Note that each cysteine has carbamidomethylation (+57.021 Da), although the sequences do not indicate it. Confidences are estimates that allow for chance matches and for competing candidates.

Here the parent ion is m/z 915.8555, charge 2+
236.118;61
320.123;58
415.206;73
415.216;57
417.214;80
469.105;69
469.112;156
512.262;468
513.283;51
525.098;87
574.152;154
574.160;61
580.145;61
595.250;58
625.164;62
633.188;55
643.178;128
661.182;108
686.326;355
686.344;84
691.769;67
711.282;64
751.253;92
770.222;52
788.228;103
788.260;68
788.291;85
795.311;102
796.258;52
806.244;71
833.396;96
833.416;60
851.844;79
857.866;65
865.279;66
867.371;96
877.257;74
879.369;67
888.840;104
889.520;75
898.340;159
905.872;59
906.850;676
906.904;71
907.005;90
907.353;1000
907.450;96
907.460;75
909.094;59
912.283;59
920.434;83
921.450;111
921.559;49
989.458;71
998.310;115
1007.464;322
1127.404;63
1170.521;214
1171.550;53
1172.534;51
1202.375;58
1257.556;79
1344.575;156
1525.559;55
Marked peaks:
* 415.216 = y3
* 512.262 = y4
* 686.326 = y6
* 833.396 = y7
* 920.434 = y8
* 1007.464 = y9
* 1170.521 = y10
* 1257.556 = y11
* 1344.575 = y12
* 574.152 = b4
* 661.182 = b5
* 998.310 = b8
* 989.458 = y9-H2O
* 469.112 = b3-H2O
* 643.178 = b5-H2O
* 806.244 = b6-H2O
* 633.188 = a5
* 906.850 = parent-H2O++
* 907.353 = parent-NH3++
First choice: ENY[+79.9663]SSYSSFSSPHMK
Estimated probability: 99%
Explained intensity: 57% | Backbone bonds with an ion: 9 of 14 | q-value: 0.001 | Taxon: Homo sapiens | Precursor neutral mass: 1829.696 Da | Residues whose order the peaks leave open: E1-Y3, H13-K15

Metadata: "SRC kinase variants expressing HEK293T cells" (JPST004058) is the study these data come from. The biological material was derived from Homo sapiens. Experimental condition: strain: HEK293T; material: cell lysate; extract: TiO2 phosphopeptide enrichment. Peptides were produced with trypsin as the protease.